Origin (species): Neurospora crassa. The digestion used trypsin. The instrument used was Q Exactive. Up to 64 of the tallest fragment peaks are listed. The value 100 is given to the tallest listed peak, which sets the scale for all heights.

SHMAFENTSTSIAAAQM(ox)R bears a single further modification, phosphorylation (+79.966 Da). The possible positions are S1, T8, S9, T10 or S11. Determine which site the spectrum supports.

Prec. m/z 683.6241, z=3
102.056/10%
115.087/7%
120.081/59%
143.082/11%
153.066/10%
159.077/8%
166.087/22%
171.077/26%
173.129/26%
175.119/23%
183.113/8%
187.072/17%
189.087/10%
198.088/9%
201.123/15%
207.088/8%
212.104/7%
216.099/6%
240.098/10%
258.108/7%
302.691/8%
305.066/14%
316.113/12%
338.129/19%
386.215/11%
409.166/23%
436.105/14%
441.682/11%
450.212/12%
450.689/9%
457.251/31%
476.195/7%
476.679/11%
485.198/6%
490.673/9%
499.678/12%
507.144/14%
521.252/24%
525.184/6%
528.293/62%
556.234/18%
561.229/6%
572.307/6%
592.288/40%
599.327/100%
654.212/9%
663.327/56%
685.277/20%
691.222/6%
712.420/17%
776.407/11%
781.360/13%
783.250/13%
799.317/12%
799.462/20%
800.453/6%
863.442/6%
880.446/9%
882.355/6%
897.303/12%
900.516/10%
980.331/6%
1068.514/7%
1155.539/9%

Looking at b2 at 305.066, b3 at 436.105 and b4 at 507.144, the match is with S1, not with T8. Ion(s) b2 at 305.066, b3 at 436.105 and b4 at 507.144: match for S1, no match for S9. ion(s): b2 at 305.066, b3 at 436.105 and b4 at 507.144 | fits: S1 | does not fit: T10. The site is S1, that is, S(ph)HMAFENTSTSIAAAQM(ox)R.

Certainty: firm
Assigned peaks:
ion	m/z
immonium E	102.056
internal-AA-CO	115.087
immonium F	120.081
internal-AA	143.082
y2-NH3++	153.066
internal-TS-H2O	171.077
internal-SI-CO	173.129
y1	175.119
internal-SI-H2O	183.113
internal-TS	189.087
internal-NT-H2O	198.088
internal-SI	201.123
b2-H3PO4	207.088
internal-NT	216.099
b2	305.066
b3-H3PO4	338.129
y3-CH4SO	386.215
b4-H3PO4	409.166
b3	436.105
y3	450.212
b8-H3PO4++	450.689
y4-CH4SO	457.251
b8-H2O++	490.673
b8++	499.678
b4	507.144
y4	521.252
y5-CH4SO	528.293
b5-H3PO4	556.234
y5	592.288
y6-CH4SO	599.327
b5	654.212
y6	663.327
b6-H3PO4	685.277
y7	776.407
b6	783.250
b7-H3PO4	799.317
y8	863.442
b7	897.303
b8-H2O	980.331